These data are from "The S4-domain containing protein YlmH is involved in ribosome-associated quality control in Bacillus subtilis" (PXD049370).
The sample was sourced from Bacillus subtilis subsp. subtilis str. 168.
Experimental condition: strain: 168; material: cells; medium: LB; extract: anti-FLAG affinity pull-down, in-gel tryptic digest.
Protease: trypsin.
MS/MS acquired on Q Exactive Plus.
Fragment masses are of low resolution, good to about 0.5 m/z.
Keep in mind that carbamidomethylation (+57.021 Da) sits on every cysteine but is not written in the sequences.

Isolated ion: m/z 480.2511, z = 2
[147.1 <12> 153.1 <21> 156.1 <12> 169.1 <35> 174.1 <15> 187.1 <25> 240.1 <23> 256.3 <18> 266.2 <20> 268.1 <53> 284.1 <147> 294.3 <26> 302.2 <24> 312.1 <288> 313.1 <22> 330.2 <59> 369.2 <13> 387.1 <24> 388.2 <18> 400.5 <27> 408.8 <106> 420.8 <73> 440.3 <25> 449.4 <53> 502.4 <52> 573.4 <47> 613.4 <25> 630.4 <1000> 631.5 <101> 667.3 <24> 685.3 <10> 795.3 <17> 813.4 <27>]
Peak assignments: 147.1 y1, 302.2 a2, 312.1 b2-H2O, 330.2 b2, 369.2 b3-H2O, 387.1 b3, 408.8 y7 2+, 440.3 b4-H2O, 502.4 y4, 573.4 y5, 613.4 y6-NH3, 630.4 y6, 631.5 y6 13C, 667.3 b6-H2O, 685.3 b6, 813.4 b7
Suggested sequence: [Acetyl]-TWGANLQK (likely, 80%)
Precursor neutral mass: 958.488 Da